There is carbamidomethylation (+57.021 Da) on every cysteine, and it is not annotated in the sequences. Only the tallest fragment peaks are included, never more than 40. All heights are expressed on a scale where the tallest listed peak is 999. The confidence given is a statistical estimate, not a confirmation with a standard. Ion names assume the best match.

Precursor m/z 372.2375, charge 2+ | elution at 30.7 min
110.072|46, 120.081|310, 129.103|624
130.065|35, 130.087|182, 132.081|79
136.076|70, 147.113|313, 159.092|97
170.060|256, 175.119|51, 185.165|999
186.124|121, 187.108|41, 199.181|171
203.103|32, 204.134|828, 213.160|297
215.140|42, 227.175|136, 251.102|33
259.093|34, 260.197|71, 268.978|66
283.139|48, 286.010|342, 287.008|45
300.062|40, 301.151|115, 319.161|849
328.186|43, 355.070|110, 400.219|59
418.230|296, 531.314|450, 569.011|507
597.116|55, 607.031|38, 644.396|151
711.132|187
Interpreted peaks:
147.113,y1
204.134,y2
319.161,y3
418.230,y4
531.314,y5
644.396,y6
213.160,b2
129.103,y1-H2O
130.087,y1-NH3
186.124,y2-H2O
187.108,y2-NH3
301.151,y3-H2O
400.219,y4-H2O
185.165,a2
199.181,int. LL-CO
227.175,int. LL
328.186,int. LVD
Peptide call: VLLVDGK
P(correct): 98%
Molecular formula: C34H62N8O10 | Monoisotopic mass: 742.4589 Da | Precursor error: +2.1 ppm | Share of listed intensity explained: 69% | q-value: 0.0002 | Measured neutral mass: 742.460 Da | Stretches of unproven order: none

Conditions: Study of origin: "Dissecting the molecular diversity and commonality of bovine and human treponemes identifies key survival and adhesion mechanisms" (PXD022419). Experimental condition: organism: Treponema pedis; material: cell pellet. Proteolytic enzyme: trypsin. MS instrument: Q Exactive.